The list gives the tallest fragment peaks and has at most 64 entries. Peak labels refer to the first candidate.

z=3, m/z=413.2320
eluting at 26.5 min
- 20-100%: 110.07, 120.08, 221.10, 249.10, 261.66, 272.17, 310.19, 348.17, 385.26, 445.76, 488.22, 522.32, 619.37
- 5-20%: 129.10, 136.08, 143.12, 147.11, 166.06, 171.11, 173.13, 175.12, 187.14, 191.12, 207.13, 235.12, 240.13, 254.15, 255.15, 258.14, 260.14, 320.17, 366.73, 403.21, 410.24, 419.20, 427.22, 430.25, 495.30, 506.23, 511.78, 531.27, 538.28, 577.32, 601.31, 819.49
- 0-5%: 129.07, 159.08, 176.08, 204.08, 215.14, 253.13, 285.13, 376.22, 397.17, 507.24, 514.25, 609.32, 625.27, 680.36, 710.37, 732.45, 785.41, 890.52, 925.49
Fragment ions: 175.12 -> y1 +R | 272.17 -> y2 +P | 385.26 -> y3 +I | 522.32 -> y4 +H | 261.66 -> y4^2 | 619.37 -> y5 +P | 310.19 -> y5^2 | 732.45 -> y6 +L | 366.73 -> y6^2 | 819.49 -> y7 +S | 410.24 -> y7^2 | 890.52 -> y8 +A | 445.76 -> y8^2 | 495.30 -> y9^2 +V | 376.22 -> y10^3 +H | 249.10 -> b2 +[-17.0265]-QH | 348.17 -> b3 +V | 419.20 -> b4 +A | 506.23 -> b5 +S | 427.22 -> b8^2 +LPH | 255.15 -> y2-NH3 | 488.22 -> b5-H2O | 601.31 -> b6-H2O | 221.10 -> a2 | 320.17 -> a3 | 143.12 -> int VA-CO | 159.08 -> int AS | 171.11 -> int VA | 207.13 -> int PH-CO | 235.12 -> int PH | 240.13 -> int VAS-H2O | 258.14 -> int VAS | 110.07 -> immonium H
Best candidate: [-17.0265]-QHVASLPHIPR
How sure: 0.99
Modifications: cyclisation to pyroglutamate on the N-terminus
Calculated mass: 1236.6727 Da
Matched intensity: 79%
Backbone bonds with an ion: 10 of 10
Order not shown by the fragments: none

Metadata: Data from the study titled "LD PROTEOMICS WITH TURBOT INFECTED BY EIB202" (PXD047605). Organism: Scophthalmus maximus. Experimental condition: material: liver lipid droplets; time: 48 hours post-injection; treatment: PBS injection (control). Cleaved with trypsin. Instrument: Q Exactive HF; fragmentation: HCD.